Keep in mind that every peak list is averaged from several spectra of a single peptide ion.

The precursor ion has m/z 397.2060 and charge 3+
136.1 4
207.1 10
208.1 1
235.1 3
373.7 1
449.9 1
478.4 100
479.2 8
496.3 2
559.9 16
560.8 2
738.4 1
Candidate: AYGC[Carbamidomethyl]ELLVHK, probability 0.99
Elemental formula: C53H84N14O15S
Calculated mass: 1188.5961 Da
Explained intensity: 91%
Cleavages seen: 4 of 9
Protein match: Sulfate adenylyltransferase subunit 2 (cysD, P21156)
Residues: 82-91
Residues whose order the peaks leave open: G3-C4, E5-L6, L7-K10
Ion assignments: {"y(4)": 496.3, "y(6) +EL": 738.4, "y(8)(2+) +GC[Carbamidomethyl]": 478.4, "y(9)(2+) +Y": 559.9, "b(2) +AY": 235.1, "a(2)": 207.1, "immonium Y": 136.1}

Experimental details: Sample origin: Escherichia coli. The technique used to fragment the peptides was CID. Fragment tolerance: 0.5 m/z.